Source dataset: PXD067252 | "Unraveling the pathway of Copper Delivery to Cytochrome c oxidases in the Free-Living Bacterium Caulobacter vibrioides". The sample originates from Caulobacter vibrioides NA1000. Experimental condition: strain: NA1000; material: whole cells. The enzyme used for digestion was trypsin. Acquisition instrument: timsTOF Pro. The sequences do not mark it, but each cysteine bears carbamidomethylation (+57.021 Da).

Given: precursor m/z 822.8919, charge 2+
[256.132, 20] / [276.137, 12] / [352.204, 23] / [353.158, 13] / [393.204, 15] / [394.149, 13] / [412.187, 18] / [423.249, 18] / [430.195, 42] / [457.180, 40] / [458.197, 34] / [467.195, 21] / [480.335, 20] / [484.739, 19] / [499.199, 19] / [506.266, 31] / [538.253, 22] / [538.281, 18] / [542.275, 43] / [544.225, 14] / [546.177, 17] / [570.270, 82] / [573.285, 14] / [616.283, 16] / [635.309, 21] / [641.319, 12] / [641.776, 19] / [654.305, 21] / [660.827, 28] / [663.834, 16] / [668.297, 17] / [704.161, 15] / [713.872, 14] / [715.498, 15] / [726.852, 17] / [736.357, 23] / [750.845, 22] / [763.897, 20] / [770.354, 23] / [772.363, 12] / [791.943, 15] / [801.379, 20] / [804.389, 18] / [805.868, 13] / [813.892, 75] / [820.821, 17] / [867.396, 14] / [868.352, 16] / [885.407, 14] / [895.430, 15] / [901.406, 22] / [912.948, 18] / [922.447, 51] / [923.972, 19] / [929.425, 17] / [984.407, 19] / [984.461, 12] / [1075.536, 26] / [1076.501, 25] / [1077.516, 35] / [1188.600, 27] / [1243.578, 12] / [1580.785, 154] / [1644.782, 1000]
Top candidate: AM[Oxidation]THIAENVGGTHYK (probable)
Calculated mass: 1643.7726 Da
Precursor mass error: -2.0 ppm
Taxon: Caulobacter vibrioides
Explained peaks:
y10	1075.536
y10^2+	538.253
y11	1188.600
b4	457.180
b5	570.270
b6	641.319
b7	770.354
b13^2+	668.297
a5	542.275
precursor-H2O^2+	813.892
precursor	1644.782